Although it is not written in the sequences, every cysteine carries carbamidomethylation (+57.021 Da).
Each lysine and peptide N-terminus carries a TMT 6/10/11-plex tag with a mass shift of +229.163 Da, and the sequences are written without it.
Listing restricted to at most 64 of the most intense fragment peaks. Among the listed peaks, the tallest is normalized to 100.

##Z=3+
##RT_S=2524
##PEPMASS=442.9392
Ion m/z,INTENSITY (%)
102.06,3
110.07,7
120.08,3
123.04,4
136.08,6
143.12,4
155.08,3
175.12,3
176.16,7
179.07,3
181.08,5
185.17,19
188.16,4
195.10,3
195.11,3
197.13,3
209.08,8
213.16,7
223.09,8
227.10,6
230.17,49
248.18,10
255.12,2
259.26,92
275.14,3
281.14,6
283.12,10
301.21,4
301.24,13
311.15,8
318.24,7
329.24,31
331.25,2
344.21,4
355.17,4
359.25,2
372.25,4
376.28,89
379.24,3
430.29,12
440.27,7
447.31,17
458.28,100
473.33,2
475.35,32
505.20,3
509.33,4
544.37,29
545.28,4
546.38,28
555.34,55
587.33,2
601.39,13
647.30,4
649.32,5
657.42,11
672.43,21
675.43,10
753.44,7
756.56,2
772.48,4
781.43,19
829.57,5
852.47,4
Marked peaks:
- y1 +K, 376.28
- y2 +V, 475.35
- y3 +A, 546.38
- y4 +E, 675.43
- y5 +P, 772.48
- b1 +V, 329.24
- b2 +E, 458.28
- b3 +P, 555.34
- b5 +PE, 781.43
- b6 +A, 852.47
- y1-NH3, 359.25
- y4-H2O, 657.42
- b2-H2O, 440.27
- a1, 301.24
- a2, 430.29
- a5, 753.44
- internal-PP, 195.11
- internal-EP, 227.10
- E immonium, 102.06
- intact tag, 230.17
Proposed sequence: VEPPEAVK
Probability correct: 99%
Modified residues: only the fixed ones | Molecular formula: C55[13C]8H105N11[15N]2O17 | Monoisotopic mass: 1325.7960 Da | Precursor error: -0.2 ppm | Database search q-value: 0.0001 | From protein: Oligopeptide transport ATP-binding protein OppD (oppD, P24136) | Residues: 331-338 | Organism: Bacillus subtilis | Observed mass: 1325.796 Da | Stretches of unproven order: none

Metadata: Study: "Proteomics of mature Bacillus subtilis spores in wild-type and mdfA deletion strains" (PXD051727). Organism: Bacillus subtilis PY79. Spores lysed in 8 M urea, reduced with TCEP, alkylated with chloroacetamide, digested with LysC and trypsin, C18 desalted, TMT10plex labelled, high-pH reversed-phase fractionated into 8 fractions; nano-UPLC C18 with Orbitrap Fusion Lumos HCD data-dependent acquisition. Experimental condition: strain: PY79; material: mature spores; extract: high pH reversed-phase peptide fraction; fraction: 3. The peptides result from digestion with trypsin.